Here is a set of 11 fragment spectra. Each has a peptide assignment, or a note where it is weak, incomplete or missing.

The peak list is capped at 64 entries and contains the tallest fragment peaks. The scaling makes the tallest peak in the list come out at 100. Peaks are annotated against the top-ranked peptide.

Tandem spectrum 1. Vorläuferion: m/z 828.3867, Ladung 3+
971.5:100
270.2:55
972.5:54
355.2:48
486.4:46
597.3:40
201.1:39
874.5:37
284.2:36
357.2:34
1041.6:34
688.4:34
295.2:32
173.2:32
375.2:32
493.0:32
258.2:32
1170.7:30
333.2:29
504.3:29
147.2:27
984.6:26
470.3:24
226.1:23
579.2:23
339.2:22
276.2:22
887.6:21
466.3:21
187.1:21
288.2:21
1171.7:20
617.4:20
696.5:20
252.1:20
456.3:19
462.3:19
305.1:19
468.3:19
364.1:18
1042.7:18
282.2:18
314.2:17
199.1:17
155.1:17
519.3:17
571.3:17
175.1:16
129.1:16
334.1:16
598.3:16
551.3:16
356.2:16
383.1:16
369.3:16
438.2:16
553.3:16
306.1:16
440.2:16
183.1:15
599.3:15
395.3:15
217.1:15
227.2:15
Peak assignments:
ion	m/z
y1 +K	147.2
y2 +E	276.2
y3 +V	375.2
y4 +E	504.3
y5 +L	617.4
y8 +GEA	874.5
y9 +P	971.5
b2 +IS	201.1
b3 +S	288.2
y2-H2O	258.2
b2-H2O	183.1
b3-H2O	270.2
b5-H2O	470.3
a2	173.2
y6 or b7	688.4
y9 iso1	972.5
Best match: ISSLSVTSS[Phospho]PQSEEPGEALEVEK
Confidence in the match: 40%
Next best: ISSLSVTSSPQS[Phospho]EEPGEALEVEK (prob. 25%); ISSLSVTS[Phospho]SPQSEEPGEALEVEK (prob. 10%); ISSLS[Phospho]VTSSPQSEEPGEALEVEK (prob. 10%)
The site of the modification is ambiguous.
Organism: Mus musculus
Observed mass: 2482.138 Da

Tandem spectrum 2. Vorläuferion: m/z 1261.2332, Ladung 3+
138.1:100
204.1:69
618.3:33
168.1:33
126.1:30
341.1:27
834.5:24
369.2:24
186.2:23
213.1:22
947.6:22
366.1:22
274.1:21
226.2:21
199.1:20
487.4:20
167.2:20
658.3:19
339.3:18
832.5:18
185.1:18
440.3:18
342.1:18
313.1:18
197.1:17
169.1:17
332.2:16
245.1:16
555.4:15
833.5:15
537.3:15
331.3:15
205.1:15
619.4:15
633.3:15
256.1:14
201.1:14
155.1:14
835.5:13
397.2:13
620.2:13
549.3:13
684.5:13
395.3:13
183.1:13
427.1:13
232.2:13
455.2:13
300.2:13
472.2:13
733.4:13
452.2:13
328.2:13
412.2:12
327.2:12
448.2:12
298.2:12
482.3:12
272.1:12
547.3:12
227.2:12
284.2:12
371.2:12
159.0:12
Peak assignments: nothing assigned
Best match: unassigned
Observed mass: 3780.678 Da

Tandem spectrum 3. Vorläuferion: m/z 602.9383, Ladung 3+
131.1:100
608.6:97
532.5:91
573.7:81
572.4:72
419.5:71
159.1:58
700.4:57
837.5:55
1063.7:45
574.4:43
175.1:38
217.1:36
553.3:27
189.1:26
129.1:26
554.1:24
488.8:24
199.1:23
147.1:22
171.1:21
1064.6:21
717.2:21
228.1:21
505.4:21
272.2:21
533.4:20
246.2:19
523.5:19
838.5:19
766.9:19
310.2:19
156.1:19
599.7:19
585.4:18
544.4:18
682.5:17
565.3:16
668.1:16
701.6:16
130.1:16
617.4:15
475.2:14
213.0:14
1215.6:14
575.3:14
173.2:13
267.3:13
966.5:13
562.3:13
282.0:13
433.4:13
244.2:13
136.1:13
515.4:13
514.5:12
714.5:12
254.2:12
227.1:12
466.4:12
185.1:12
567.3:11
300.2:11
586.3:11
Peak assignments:
ion	m/z
y1 +R	175.1
y5	515.4
y6 +G	572.4
y7 +Q	700.4
y8 +H	837.5
y8 2+	419.5
y9 +E	966.5
y10 +P	1063.7
y10 2+	532.5
b2 +SA	159.1
b3 +S	246.2
y12-H3PO4 2+	617.4
y13-H3PO4 2+	668.1
b3-H2O	228.1
b10-H3PO4 2+	505.4
a2	131.1
y7 iso1	701.6
y8 iso1	838.5
y10 iso1	1064.6
Best match: SASETST[Phospho]PEHQGGGLLR
Confidence in the match: 90%
Next best: SASETS[Phospho]TPEHQGGGLLR (prob. 10%)
The site of the modification is ambiguous.
Chemical formula: C70H116N23O31P
Monoisotopic mass: 1805.7945 Da
Precursor mass error: -0.8 ppm
Organism: Mus musculus
Observed mass: 1805.793 Da

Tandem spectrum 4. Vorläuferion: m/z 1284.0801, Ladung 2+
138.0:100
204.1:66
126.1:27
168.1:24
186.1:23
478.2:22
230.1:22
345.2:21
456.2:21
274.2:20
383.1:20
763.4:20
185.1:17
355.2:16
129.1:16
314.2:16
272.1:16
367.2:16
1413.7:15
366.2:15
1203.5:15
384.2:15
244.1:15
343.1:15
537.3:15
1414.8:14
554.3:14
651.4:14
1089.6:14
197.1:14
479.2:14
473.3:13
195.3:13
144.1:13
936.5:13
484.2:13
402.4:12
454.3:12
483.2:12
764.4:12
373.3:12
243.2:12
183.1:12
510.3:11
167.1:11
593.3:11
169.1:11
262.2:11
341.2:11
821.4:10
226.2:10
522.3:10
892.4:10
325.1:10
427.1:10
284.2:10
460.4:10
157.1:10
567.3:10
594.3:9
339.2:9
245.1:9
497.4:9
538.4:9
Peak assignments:
ion	m/z
y2 +DK	262.2
y4 +SE	478.2
y5 +D	593.3
y7 +GL	763.4
y8 +E	892.4
y11 2+ +NS[Phospho]Q	651.4
b2 +TQ	230.1
b3 +D	345.2
b4 +G	402.4
y1-H2O	129.1
y2-H2O	244.1
y3-H2O	373.3
y10-H3PO4	1089.6
y11-H3PO4	1203.5
y13-H3PO4	1413.7
b5-H2O	483.2
b5-NH3	484.2
b6-H2O	554.3
a5	473.3
y7 iso1	764.4
y13-H3PO4 iso1	1414.8
Best match: TQDGVALEIQPLNS[Phospho]QEGLDSEDK at M+1
Confidence in the match: 98%
Chemical formula: C103H169N28O46P
Monoisotopic mass: 2565.1483 Da
Organism: Mus musculus
Observed mass: 2566.146 Da (M+1 peak)

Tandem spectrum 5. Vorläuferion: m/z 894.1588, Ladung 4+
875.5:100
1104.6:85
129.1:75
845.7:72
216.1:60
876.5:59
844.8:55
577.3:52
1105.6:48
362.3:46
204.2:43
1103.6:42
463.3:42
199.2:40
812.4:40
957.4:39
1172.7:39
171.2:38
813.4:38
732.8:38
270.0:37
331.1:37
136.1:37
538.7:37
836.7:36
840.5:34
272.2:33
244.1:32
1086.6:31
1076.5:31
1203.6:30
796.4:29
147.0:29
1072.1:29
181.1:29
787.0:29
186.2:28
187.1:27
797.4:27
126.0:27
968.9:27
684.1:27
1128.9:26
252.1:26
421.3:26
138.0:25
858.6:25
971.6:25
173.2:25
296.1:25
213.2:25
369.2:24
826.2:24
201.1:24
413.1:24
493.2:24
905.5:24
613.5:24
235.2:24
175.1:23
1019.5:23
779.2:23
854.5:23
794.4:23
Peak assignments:
ion	m/z
y1 +K	147.0
y2 2+ +Q	138.0
y3 +S	362.3
y4 +T	463.3
y8	875.5
y10 +PM	1103.6
b2 +LS	201.1
b10	957.4
b12 +FV	1203.6
y1-H2O	129.1
b4-H2O	369.2
a2	173.2
y15 2+ or y23-H3PO4 3+	840.5
b11-H2O or y10-NH3	1086.6
immonium Y	136.1
y8 iso1	876.5
Best match: LSSVSSHDSGFVSQDPTYSKPPS[Phospho]PMPSDITSQK
Confidence in the match: 95%
Chemical formula: C150H234N39O58PS
Monoisotopic mass: 3572.6018 Da
Precursor mass error: +1.2 ppm
Organism: Mus musculus
Observed mass: 3572.606 Da

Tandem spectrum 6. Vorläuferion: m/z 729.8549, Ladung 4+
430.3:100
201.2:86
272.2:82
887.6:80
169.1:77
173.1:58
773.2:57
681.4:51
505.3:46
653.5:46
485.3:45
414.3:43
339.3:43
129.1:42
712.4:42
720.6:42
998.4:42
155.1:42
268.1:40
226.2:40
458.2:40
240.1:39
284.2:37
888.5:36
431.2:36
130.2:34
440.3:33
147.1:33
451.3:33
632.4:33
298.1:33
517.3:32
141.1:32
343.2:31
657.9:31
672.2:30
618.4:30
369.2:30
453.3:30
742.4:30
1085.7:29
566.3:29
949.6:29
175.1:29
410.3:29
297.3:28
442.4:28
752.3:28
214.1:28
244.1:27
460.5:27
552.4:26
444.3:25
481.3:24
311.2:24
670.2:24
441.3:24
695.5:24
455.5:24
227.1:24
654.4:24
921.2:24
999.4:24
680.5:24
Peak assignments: nothing assigned
Best match: none found
Observed mass: 2915.390 Da

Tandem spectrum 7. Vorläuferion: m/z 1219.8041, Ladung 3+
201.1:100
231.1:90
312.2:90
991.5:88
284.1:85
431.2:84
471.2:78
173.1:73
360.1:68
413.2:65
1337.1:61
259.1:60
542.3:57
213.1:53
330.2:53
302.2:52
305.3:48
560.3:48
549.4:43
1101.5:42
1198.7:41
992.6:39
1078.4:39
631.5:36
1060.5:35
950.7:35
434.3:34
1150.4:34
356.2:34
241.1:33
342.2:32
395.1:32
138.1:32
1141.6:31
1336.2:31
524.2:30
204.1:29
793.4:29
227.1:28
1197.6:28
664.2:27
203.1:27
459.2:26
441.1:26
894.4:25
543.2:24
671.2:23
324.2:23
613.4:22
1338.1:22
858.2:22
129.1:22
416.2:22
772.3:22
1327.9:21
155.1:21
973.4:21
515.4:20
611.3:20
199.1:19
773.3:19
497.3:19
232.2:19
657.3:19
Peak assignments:
ion	m/z
y3 +SAK	305.3
y4 +E	434.3
y5 +D	549.4
y7 +ED	793.4
y8 +T	894.4
y9 +P	991.5
y22 2+	1150.4
b2 +AE	201.1
b3 +T	302.2
b4 +E	431.2
b5 +E	560.3
y1-H2O	129.1
y4-H2O	416.2
y9-H2O	973.4
y10-H3PO4	1060.5
y11-H3PO4	1197.6
y17-H3PO4 2+	858.2
y19-H3PO4 2+	950.7
b4-H2O	413.2
b6-H2O	613.4
a2	173.1
y9 iso1	992.6
Best match: AETEEAEEPEEDGEDNASGSASKHS[Phospho]PTEDDESAK
Confidence in the match: 50%
Next best: AETEEAEEPEEDGEDNASGSAS[Phospho]KHSPTEDDESAK (prob. 25%); AETEEAEEPEEDGEDNASGS[Phospho]ASKHSPTEDDESAK (prob. 10%); AETEEAEEPEEDGEDNAS[Phospho]GSASKHSPTEDDESAK (prob. 10%)
The site of the modification is ambiguous.
Organism: Mus musculus
Observed mass: 3656.390 Da

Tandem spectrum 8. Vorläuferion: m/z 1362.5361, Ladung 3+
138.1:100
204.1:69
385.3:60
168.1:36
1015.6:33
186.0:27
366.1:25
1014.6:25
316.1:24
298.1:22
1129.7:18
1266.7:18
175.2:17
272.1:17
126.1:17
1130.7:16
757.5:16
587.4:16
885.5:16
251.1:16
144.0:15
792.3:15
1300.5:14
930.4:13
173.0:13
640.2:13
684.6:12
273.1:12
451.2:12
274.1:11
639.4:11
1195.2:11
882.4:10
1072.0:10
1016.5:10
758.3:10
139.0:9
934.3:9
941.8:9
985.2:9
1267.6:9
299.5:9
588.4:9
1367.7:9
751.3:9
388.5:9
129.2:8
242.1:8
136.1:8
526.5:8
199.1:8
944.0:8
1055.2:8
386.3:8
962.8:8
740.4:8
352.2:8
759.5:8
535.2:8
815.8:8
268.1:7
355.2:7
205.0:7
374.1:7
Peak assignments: nothing assigned
Best match: no peptide assigned
Observed mass: 4084.586 Da

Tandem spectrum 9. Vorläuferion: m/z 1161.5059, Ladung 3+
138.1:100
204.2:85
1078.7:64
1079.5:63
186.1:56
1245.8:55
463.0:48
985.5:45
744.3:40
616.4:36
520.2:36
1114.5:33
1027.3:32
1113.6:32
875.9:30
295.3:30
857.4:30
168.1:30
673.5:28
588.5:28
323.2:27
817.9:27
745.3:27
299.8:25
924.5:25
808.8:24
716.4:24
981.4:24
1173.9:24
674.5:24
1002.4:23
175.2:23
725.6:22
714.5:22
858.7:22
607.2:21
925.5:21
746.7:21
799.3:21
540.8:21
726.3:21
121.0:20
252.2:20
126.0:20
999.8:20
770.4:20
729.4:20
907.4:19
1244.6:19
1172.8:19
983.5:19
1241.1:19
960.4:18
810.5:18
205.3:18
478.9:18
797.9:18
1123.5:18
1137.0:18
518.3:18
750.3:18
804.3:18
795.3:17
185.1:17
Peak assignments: nothing assigned
Best match: unknown
Observed mass: 3481.496 Da

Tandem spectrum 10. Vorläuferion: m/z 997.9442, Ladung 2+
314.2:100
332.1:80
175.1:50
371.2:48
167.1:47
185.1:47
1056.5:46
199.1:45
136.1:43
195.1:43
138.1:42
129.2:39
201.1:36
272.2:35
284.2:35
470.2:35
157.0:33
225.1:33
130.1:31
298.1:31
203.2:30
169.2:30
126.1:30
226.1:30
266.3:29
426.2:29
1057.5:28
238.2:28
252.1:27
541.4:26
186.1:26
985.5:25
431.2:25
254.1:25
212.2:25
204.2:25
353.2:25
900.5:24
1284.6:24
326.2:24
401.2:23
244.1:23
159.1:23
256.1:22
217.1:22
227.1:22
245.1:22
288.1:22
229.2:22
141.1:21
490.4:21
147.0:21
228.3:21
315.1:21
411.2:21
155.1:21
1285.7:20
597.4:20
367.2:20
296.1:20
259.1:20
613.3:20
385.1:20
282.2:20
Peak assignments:
ion	m/z
y1 +K	147.0
y2 +H	284.2
y3 +S	371.2
y4 +V	470.2
y5 +A	541.4
y9	985.5
y10 +A	1056.5
y12 +PM	1284.6
b2 +DS	203.2
b3 +E	332.1
b4 +V	431.2
y1-H2O	129.2
y2-H2O	266.3
y3-H2O	353.2
b2-H2O	185.1
b3-H2O	314.2
b6-H3PO4	613.3
a2	175.1
y10 iso1	1057.5
y12 iso1	1285.7
Best match: DSEVLS[Phospho]PMADESLAVSHK
Confidence in the match: 99%
Chemical formula: C80H132N21O34PS
Monoisotopic mass: 1993.8704 Da
Precursor mass error: +1.7 ppm
Organism: Mus musculus
Observed mass: 1993.874 Da

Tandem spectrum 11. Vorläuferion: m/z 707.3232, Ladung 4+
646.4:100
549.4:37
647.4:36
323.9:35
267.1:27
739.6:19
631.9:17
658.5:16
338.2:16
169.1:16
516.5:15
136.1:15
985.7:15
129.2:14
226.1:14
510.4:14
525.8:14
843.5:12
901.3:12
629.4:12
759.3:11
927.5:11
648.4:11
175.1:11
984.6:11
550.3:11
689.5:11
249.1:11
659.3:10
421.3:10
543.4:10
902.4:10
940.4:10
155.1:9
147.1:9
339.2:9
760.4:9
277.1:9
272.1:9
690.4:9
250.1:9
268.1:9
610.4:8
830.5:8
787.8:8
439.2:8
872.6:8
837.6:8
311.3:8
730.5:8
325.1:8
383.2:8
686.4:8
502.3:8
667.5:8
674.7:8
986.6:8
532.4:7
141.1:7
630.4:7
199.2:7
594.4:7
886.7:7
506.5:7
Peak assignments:
ion	m/z
y1 +R	175.1
y4 +PNY	549.4
y5 +P	646.4
y5 2+	323.9
y7 +AL	830.5
y8 +P	927.5
y9 +G	984.6
b2 +EH	267.1
b4 +AT	439.2
b6 +VE	667.5
b15 2+	886.7
y4-NH3	532.4
b2-H2O	249.1
b13-H3PO4 2+	739.6
b14-H3PO4 2+	787.8
b15-H3PO4 2+	837.6
b19-H3PO4 2+	985.7
y2 or b3	338.2
immonium Y	136.1
y4 iso1	550.3
y5 iso1	647.4
Best match: EHATVEDEERDPS[Phospho]PVAGPALPPNYR
Confidence in the match: 85%
Next best: EHAT[Phospho]VEDEERDPSPVAGPALPPNYR (prob. 10%)
The site of the modification is ambiguous.
Chemical formula: C118H181N34O45P
Monoisotopic mass: 2825.2658 Da
Precursor mass error: -0.7 ppm
Organism: Mus musculus
Observed mass: 2825.264 Da

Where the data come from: The sample originates from Mus musculus. The peptides were measured on Orbitrap Fusion Lumos. The fragment scans are low resolution (about ±0.5 m/z).